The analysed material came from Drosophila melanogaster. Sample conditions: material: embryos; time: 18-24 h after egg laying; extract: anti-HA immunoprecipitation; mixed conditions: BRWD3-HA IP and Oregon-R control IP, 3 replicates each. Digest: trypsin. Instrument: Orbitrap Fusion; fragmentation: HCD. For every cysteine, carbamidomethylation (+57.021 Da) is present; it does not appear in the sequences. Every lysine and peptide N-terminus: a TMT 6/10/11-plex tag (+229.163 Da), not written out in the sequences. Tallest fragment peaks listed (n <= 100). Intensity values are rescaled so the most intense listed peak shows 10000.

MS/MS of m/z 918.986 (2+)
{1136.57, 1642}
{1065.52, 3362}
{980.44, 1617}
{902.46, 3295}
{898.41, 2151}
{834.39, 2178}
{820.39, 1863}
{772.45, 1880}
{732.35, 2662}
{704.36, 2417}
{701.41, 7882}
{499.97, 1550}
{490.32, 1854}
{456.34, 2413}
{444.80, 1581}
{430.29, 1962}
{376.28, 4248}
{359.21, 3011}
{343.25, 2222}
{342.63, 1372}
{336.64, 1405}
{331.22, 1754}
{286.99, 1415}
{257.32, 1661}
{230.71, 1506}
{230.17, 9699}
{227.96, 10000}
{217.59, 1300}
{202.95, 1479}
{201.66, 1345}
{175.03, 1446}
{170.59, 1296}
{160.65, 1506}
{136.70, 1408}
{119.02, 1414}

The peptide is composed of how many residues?
Number of residues: 12.

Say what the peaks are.
  376.28 y1 +K
  490.32 y2 +N
  701.41 y4 +PN
  772.45 y5 +A
  359.21 b1 +E
  732.35 b4 +VNC
  902.46 b6 +VA
  1065.52 b7 +Y
  1136.57 b8 +A
  331.22 a1
  430.29 a2
  704.36 a4
  230.17 cleaved tag

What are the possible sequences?
EVNCVAYAPNNK - 99%

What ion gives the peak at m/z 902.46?
Ion: b6. m/z: 902.46. Corresponds to the first 6 residues (EVNCVA), charge 1+.